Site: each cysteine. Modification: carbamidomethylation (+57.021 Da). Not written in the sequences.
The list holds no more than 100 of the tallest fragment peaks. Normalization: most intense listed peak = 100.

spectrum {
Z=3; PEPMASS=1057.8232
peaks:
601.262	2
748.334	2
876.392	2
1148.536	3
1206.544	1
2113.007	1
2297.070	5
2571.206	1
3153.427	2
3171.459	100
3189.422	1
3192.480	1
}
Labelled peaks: 1206.544 = y(10) | 1148.536 = y(21)++ | 2571.206 = y(23) +FQ | 601.262 = b(5) | 748.334 = b(6) +F | 876.392 = b(7) +Q | 3171.459 = prec
Best match: CPETLFQPSFIGMESAGIHETTYN[Ammonia-loss]SIMK - 35%
Precursor neutral mass: 3170.448 Da

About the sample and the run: Organism(s): Homo sapiens. The protease here was trypsin. Instrument = timsTOF Pro. Multiply charged fragments may be listed at their singly charged m/z, since the data were charge-deconvoluted.